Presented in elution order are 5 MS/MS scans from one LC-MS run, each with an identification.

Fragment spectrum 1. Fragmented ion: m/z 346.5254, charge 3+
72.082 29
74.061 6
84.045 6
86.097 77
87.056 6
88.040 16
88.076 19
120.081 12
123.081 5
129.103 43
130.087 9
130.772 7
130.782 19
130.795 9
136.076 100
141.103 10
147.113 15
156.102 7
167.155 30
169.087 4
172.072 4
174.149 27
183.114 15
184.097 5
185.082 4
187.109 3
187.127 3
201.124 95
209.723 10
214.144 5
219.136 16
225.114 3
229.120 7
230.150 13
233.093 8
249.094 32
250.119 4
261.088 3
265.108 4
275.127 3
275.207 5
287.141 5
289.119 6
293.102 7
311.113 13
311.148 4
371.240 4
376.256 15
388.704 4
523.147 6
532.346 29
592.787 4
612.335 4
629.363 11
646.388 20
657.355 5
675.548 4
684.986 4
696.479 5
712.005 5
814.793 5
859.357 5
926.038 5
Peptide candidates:
1. DLYNGVTKK (fairly high)
Peak identities: 72.082 imm V; 74.061 y1++; 86.097 imm L/I; 87.056 imm N; 88.040 a1; 129.103 y1-H2O; 130.087 y1-NH3; 136.076 imm Y; 147.113 y1; 172.072 internal NG; 201.124 a2; 229.120 b2; 230.150 internal TK; 275.207 y2; 376.256 y3; 532.346 y5; 629.363 y6-NH3; 646.388 y6

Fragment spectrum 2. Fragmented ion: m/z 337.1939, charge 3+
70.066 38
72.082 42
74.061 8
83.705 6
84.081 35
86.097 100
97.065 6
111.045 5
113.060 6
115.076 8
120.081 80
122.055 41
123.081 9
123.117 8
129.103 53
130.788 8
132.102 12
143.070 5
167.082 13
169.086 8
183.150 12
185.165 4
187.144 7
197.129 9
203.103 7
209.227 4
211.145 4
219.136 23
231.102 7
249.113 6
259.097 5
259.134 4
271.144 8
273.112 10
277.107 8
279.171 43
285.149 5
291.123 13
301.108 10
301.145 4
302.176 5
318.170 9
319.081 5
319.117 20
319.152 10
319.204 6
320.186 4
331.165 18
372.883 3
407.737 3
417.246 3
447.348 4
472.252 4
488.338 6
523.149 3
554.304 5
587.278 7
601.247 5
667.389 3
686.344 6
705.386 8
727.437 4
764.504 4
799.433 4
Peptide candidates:
1. LPLVDTHSK (fairly high)
Peak identities: 70.066 imm P; 72.082 imm V; 74.061 y1++; 84.081 imm K-NH3; 86.097 imm L/I; 129.103 y1-H2O; 183.150 a2; 211.145 b2; 472.252 y4; 587.278 y5; 686.344 y6; 799.433 y7

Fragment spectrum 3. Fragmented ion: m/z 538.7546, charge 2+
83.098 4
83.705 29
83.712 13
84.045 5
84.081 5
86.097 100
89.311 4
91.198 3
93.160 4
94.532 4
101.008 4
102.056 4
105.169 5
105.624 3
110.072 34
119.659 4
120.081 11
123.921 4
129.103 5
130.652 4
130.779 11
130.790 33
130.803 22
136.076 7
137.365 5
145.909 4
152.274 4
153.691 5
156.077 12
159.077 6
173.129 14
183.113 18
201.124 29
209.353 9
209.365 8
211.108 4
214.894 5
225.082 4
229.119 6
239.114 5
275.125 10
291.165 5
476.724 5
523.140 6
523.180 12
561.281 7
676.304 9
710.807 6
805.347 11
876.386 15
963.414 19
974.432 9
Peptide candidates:
1. ISAEDAERW (high)
Peak identities: 84.045 imm E-H2O; 86.097 imm L/I; 102.056 imm E; 173.129 a2; 183.113 b2-H2O; 201.124 b2; 561.281 y4; 676.304 y5; 805.347 y6; 876.386 y7; 963.414 y8

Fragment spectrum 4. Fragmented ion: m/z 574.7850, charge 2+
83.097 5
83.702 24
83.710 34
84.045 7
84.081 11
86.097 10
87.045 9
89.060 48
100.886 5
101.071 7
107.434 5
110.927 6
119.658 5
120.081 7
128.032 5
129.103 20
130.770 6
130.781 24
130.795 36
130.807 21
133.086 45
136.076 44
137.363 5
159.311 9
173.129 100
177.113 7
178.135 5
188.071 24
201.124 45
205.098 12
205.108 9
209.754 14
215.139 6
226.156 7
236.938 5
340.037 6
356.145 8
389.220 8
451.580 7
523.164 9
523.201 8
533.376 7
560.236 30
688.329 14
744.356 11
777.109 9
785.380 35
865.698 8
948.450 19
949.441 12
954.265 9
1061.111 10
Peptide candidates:
1. TVYPKPEEW (high)
Peak identities: 84.045 imm E-H2O; 84.081 imm K-NH3; 136.076 imm Y; 173.129 a2; 201.124 b2; 205.098 y1; 356.145 internal PEE; 389.220 internal YPK; 560.236 y4; 688.329 y5; 785.380 y6; 948.450 y7

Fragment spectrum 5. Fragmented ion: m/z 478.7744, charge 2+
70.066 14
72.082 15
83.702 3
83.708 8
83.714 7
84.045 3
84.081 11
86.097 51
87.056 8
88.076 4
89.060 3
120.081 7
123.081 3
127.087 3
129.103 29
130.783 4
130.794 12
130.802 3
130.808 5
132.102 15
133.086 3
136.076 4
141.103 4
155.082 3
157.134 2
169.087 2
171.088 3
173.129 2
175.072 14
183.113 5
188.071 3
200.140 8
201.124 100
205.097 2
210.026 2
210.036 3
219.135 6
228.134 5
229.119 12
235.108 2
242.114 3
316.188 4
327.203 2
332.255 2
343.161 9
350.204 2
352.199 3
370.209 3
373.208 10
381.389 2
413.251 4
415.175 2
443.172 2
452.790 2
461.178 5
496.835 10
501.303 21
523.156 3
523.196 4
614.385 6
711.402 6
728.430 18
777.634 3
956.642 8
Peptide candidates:
1. DLNLKGPSL (high)
Peak identities: 70.066 imm P; 84.081 imm K-NH3; 86.097 imm L/I; 87.056 imm N; 127.087 internal GP-CO; 132.102 y1; 155.082 internal GP; 200.140 internal LN-CO; 201.124 a2; 219.135 y2; 228.134 internal LN; 229.119 b2; 242.114 internal GPS; 316.188 y3; 343.161 b3; 370.209 internal KGPS; 373.208 y4; 413.251 internal NLKG; 501.303 y5; 614.385 y6; 711.402 y7-NH3; 728.430 y7

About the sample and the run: Origin (species): Homo sapiens. Experimental condition: material: leukemic blasts; clinical group: acute myeloid leukemia; extract: MHC class I peptides. Peptides analyzed as is, no protease digest. The peptides were measured on Q Exactive HF.